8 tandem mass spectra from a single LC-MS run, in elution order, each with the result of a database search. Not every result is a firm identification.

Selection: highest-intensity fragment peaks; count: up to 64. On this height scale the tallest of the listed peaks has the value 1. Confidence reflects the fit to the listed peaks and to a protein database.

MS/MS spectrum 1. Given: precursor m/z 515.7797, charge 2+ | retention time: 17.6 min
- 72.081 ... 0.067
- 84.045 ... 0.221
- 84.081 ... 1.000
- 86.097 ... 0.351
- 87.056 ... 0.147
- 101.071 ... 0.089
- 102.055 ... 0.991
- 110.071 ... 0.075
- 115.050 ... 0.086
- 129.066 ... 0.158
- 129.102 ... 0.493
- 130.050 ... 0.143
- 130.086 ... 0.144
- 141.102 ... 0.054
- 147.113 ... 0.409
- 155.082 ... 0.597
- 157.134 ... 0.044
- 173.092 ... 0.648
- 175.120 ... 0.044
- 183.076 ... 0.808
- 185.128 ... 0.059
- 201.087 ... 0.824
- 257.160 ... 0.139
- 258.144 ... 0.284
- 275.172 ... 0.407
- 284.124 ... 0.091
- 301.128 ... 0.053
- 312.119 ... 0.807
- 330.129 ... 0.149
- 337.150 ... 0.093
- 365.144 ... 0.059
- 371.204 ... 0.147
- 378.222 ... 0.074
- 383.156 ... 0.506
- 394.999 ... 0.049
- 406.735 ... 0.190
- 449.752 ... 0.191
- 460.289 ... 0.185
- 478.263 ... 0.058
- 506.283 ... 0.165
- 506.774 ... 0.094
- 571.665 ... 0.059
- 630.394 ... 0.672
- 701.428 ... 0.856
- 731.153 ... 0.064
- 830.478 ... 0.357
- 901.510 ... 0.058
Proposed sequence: EAEALK[GG]QK - near certain, 98%
Fragment assignments:
- 72.081 ... 0.067 [unknown]
- 84.045 ... 0.221 [Imm-E-H2O]
- 84.081 ... 1.000 [Imm-K-NH3]
- 86.097 ... 0.351 [Imm-L/I]
- 87.056 ... 0.147 [unknown]
- 101.071 ... 0.089 [Imm-Q]
- 102.055 ... 0.991 [a1+]
- 110.071 ... 0.075 [unknown]
- 115.050 ... 0.086 [unknown]
- 129.066 ... 0.158 [unknown]
- 129.102 ... 0.493 [y1-H2O+]
- 130.050 ... 0.143 [unknown]
- 130.086 ... 0.144 [y1-NH3+]
- 141.102 ... 0.054 [unknown]
- 147.113 ... 0.409 [y1+]
- 155.082 ... 0.597 [unknown]
- 157.134 ... 0.044 [internal AL-CO]
- 173.092 ... 0.648 [a2+]
- 175.120 ... 0.044 [unknown]
- 183.076 ... 0.808 [b2-H2O+]
- 185.128 ... 0.059 [internal AL]
- 201.087 ... 0.824 [b2+]
- 257.160 ... 0.139 [y2-H2O+]
- 258.144 ... 0.284 [y2-NH3+]
- 275.172 ... 0.407 [y2+]
- 284.124 ... 0.091 [unknown]
- 301.128 ... 0.053 [unknown]
- 312.119 ... 0.807 [b3-H2O+]
- 330.129 ... 0.149 [b3+]
- 337.150 ... 0.093 [unknown]
- 365.144 ... 0.059 [unknown]
- 371.204 ... 0.147 [internal K[GG]Q]
- 378.222 ... 0.074 [unknown]
- 383.156 ... 0.506 [b4-H2O+]
- 394.999 ... 0.049 [unknown]
- 406.735 ... 0.190 [y6-H2O++]
- 449.752 ... 0.191 [unknown]
- 460.289 ... 0.185 [unknown]
- 478.263 ... 0.058 [unknown]
- 506.283 ... 0.165 [unknown]
- 506.774 ... 0.094 [precursor-H2O++]
- 571.665 ... 0.059 [unknown]
- 630.394 ... 0.672 [y4+]
- 701.428 ... 0.856 [y5+]
- 731.153 ... 0.064 [unknown]
- 830.478 ... 0.357 [y6+]
- 901.510 ... 0.058 [y7+]

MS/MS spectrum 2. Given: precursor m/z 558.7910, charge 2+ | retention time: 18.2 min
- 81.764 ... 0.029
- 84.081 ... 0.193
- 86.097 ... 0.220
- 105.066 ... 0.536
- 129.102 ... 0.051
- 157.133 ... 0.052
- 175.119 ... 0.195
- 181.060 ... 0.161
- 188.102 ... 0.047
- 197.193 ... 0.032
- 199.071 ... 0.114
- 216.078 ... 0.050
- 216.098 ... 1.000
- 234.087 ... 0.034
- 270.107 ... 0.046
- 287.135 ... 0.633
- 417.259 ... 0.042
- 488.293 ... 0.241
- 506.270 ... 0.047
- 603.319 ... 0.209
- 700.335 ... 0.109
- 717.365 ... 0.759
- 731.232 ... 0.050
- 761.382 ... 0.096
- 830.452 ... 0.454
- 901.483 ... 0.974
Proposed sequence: unidentified

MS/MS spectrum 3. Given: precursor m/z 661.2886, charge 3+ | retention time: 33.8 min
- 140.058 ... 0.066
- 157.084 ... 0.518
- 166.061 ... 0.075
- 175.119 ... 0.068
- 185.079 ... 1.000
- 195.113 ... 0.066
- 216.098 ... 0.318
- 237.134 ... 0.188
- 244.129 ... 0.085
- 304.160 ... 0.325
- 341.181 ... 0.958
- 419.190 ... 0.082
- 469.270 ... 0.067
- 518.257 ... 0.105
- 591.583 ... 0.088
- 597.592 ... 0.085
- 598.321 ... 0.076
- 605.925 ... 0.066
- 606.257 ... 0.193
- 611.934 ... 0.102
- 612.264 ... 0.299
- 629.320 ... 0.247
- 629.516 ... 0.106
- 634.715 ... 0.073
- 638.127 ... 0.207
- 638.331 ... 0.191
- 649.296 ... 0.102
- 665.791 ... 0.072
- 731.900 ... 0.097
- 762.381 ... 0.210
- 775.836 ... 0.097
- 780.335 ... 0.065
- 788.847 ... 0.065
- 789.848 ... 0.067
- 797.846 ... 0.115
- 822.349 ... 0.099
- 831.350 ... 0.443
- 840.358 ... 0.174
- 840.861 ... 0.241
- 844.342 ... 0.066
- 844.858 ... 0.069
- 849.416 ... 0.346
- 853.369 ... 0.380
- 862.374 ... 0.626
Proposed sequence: VHMSDDSSK[GG]TMMVDER - likely, 80%
Fragment assignments:
- 140.058 ... 0.066 [unknown]
- 157.084 ... 0.518 [unknown]
- 166.061 ... 0.075 [unknown]
- 175.119 ... 0.068 [y1+]
- 185.079 ... 1.000 [unknown]
- 195.113 ... 0.066 [unknown]
- 216.098 ... 0.318 [unknown]
- 237.134 ... 0.188 [b2+]
- 244.129 ... 0.085 [unknown]
- 304.160 ... 0.325 [y2+]
- 341.181 ... 0.958 [unknown]
- 419.190 ... 0.082 [y3+]
- 469.270 ... 0.067 [unknown]
- 518.257 ... 0.105 [y4+]
- 591.583 ... 0.088 [unknown]
- 597.592 ... 0.085 [unknown]
- 598.321 ... 0.076 [unknown]
- 605.925 ... 0.066 [unknown]
- 606.257 ... 0.193 [unknown]
- 611.934 ... 0.102 [unknown]
- 612.264 ... 0.299 [unknown]
- 629.320 ... 0.247 [unknown]
- 629.516 ... 0.106 [unknown]
- 634.715 ... 0.073 [unknown]
- 638.127 ... 0.207 [unknown]
- 638.331 ... 0.191 [unknown]
- 649.296 ... 0.102 [y5+]
- 665.791 ... 0.072 [unknown]
- 731.900 ... 0.097 [unknown]
- 762.381 ... 0.210 [unknown]
- 775.836 ... 0.097 [unknown]
- 780.335 ... 0.065 [y6+]
- 788.847 ... 0.065 [unknown]
- 789.848 ... 0.067 [unknown]
- 797.846 ... 0.115 [unknown]
- 822.349 ... 0.099 [unknown]
- 831.350 ... 0.443 [unknown]
- 840.358 ... 0.174 [unknown]
- 840.861 ... 0.241 [unknown]
- 844.342 ... 0.066 [unknown]
- 844.858 ... 0.069 [unknown]
- 849.416 ... 0.346 [unknown]
- 853.369 ... 0.380 [unknown]
- 862.374 ... 0.626 [unknown]

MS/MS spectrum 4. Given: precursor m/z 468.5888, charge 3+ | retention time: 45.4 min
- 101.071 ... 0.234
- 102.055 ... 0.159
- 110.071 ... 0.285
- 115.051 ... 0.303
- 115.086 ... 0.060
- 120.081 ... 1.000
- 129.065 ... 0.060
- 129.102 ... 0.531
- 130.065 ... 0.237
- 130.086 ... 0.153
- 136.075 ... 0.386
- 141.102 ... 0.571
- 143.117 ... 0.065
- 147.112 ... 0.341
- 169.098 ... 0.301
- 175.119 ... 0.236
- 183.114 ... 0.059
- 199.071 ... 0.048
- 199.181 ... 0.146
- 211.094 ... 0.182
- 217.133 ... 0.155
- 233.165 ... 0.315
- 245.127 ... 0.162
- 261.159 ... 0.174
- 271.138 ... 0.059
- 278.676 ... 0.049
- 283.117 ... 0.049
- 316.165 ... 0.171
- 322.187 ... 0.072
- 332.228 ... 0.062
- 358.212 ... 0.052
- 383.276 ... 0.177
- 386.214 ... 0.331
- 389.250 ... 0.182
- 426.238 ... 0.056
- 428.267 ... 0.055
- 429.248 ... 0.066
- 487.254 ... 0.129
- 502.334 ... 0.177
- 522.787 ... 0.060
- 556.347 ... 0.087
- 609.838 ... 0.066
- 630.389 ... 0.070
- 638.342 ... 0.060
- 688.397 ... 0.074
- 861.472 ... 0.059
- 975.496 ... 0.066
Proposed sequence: APFLETDQLK[GG]K - very likely, 95%
Fragment assignments:
- 101.071 ... 0.234 [Imm-Q]
- 102.055 ... 0.159 [Imm-E]
- 110.071 ... 0.285 [unknown]
- 115.051 ... 0.303 [unknown]
- 115.086 ... 0.060 [unknown]
- 120.081 ... 1.000 [Imm-F]
- 129.065 ... 0.060 [unknown]
- 129.102 ... 0.531 [y1-H2O+]
- 130.065 ... 0.237 [unknown]
- 130.086 ... 0.153 [y1-NH3+]
- 136.075 ... 0.386 [unknown]
- 141.102 ... 0.571 [a2+]
- 143.117 ... 0.065 [unknown]
- 147.112 ... 0.341 [y1+]
- 169.098 ... 0.301 [b2+]
- 175.119 ... 0.236 [unknown]
- 183.114 ... 0.059 [unknown]
- 199.071 ... 0.048 [unknown]
- 199.181 ... 0.146 [unknown]
- 211.094 ... 0.182 [unknown]
- 217.133 ... 0.155 [unknown]
- 233.165 ... 0.315 [unknown]
- 245.127 ... 0.162 [unknown]
- 261.159 ... 0.174 [unknown]
- 271.138 ... 0.059 [unknown]
- 278.676 ... 0.049 [unknown]
- 283.117 ... 0.049 [unknown]
- 316.165 ... 0.171 [b3+]
- 322.187 ... 0.072 [unknown]
- 332.228 ... 0.062 [unknown]
- 358.212 ... 0.052 [internal PFL]
- 383.276 ... 0.177 [unknown]
- 386.214 ... 0.331 [unknown]
- 389.250 ... 0.182 [y2+]
- 426.238 ... 0.056 [unknown]
- 428.267 ... 0.055 [unknown]
- 429.248 ... 0.066 [b4+]
- 487.254 ... 0.129 [internal PFLE]
- 502.334 ... 0.177 [y3+]
- 522.787 ... 0.060 [unknown]
- 556.347 ... 0.087 [unknown]
- 609.838 ... 0.066 [unknown]
- 630.389 ... 0.070 [y4+]
- 638.342 ... 0.060 [unknown]
- 688.397 ... 0.074 [unknown]
- 861.472 ... 0.059 [unknown]
- 975.496 ... 0.066 [unknown]

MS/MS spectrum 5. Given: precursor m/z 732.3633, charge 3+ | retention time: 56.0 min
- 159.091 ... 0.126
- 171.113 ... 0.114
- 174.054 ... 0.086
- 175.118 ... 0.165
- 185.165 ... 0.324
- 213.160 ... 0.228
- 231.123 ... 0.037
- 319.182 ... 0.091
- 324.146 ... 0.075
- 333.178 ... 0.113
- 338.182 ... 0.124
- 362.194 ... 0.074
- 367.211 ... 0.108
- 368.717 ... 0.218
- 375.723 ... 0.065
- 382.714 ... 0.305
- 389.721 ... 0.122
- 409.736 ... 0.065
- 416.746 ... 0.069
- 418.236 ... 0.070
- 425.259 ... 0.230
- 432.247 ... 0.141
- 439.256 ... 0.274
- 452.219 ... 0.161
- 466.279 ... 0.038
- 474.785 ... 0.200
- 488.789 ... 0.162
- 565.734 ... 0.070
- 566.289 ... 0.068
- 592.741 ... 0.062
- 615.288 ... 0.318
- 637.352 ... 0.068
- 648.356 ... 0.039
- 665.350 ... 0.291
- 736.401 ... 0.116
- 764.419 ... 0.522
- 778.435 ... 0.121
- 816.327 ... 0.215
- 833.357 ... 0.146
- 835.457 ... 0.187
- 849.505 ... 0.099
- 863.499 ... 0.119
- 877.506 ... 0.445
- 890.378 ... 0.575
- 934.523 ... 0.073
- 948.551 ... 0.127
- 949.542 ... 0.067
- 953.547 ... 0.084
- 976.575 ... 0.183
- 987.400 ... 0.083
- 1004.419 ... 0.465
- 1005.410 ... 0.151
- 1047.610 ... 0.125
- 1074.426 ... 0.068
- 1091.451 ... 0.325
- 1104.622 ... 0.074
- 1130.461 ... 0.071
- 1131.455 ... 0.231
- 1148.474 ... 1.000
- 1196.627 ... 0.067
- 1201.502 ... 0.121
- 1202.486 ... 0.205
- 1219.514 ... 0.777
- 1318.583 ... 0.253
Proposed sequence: unknown

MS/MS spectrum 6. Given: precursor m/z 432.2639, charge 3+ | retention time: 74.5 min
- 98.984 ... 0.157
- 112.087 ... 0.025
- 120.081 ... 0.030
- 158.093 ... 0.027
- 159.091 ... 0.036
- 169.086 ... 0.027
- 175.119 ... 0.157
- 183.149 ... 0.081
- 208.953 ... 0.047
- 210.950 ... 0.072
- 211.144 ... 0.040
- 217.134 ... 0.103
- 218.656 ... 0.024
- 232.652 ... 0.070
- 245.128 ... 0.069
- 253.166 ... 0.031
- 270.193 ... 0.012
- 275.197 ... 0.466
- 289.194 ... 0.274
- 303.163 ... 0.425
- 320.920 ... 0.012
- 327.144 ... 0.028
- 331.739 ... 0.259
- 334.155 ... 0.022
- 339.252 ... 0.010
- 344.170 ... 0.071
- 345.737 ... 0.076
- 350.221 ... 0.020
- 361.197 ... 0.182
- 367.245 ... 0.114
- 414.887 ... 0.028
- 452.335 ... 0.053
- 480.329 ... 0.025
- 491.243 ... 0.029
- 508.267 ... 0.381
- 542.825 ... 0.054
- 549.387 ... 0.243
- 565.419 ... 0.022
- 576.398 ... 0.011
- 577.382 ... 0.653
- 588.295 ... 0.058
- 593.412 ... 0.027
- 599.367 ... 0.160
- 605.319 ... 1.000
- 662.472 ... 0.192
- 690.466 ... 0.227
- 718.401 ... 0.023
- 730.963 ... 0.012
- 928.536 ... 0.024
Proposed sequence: no peptide assigned

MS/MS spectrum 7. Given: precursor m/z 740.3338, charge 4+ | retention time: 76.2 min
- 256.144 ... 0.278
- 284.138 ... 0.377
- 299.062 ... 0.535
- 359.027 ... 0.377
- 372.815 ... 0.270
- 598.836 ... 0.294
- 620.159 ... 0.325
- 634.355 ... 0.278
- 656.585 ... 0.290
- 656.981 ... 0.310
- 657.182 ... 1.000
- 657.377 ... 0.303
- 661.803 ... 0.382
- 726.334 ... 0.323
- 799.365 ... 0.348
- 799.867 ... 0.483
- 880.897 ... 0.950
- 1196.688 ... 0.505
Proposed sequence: unassigned

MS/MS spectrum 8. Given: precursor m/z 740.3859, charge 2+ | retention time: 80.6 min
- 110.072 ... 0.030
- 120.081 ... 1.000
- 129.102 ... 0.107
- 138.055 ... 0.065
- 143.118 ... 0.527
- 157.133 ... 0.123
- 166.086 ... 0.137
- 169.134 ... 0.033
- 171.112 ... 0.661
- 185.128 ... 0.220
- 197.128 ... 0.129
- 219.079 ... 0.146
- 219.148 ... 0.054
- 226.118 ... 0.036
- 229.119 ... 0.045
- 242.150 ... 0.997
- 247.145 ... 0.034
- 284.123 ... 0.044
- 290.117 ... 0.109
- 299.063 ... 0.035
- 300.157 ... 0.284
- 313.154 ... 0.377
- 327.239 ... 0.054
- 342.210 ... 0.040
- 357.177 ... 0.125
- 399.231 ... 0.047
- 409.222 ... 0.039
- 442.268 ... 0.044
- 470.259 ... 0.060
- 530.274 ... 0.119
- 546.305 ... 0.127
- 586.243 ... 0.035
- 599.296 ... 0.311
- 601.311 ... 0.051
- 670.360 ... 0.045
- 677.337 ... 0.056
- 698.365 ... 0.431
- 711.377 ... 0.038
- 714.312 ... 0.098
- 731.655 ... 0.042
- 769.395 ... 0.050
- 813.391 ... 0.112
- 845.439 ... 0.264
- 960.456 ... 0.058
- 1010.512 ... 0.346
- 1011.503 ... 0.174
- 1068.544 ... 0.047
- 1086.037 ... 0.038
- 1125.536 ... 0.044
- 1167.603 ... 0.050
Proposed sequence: no peptide assigned

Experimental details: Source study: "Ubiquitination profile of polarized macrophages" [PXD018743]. The analysed material came from Mus musculus. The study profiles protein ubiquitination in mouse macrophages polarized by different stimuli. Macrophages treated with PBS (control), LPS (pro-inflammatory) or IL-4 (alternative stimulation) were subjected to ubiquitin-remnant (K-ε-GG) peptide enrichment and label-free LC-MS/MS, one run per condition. Recorded for this sample: material: macrophages; treatment: vehicle (PBS); extract: K-ε-GG ubiquitin remnant peptide enrichment. Peptides were generated by digestion with trypsin. Fragmentation by HCD; spectra measured on Q Exactive.